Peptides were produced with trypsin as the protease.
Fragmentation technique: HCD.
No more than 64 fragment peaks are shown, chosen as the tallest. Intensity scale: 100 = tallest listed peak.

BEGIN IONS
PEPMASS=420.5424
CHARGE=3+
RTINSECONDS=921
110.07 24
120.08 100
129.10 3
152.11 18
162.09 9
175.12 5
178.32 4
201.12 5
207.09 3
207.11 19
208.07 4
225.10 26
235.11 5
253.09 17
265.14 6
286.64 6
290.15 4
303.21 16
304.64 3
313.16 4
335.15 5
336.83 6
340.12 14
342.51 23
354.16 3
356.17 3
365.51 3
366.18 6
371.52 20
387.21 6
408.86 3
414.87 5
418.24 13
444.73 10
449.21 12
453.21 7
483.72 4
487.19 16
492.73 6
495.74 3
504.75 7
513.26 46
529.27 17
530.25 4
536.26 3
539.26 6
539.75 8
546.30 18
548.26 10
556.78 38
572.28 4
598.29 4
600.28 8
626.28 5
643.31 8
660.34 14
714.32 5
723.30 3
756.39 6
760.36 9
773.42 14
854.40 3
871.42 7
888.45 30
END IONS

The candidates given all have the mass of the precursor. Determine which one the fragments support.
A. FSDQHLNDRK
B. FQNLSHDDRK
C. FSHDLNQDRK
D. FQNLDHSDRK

FSHDLNQDRK, choice C. Matches (b and y ions) = 6 for A, 4 for B, 15 for C and 4 for D.

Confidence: secure
Assignments: 303.21 is y2; 152.11 is y2^2; 418.24 is y3; 546.30 is y4; 660.34 is y5; 773.42 is y6; 387.21 is y6^2; 888.45 is y7; 444.73 is y7^2; 513.26 is y8^2; 342.51 is y8^3; 556.78 is y9^2; 371.52 is y9^3; 235.11 is b2; 487.19 is b4; 600.28 is b5; 714.32 is b6; 129.10 is y1-H2O; 529.27 is y4-NH3; 265.14 is y4-NH3^2; 643.31 is y5-NH3; 756.39 is y6-NH3; 871.42 is y7-NH3; 504.75 is y8-NH3^2; 354.16 is b3-H2O; 207.11 is a2; 572.28 is a5; 414.87 is prec-NH3^3; 207.09 is internal SH-H2O; 225.10 is internal SH; 253.09 is internal HD; 340.12 is internal SHD; 366.18 is internal HDL; 453.21 is internal SHDL; 110.07 is imm(H); 120.08 is imm(F)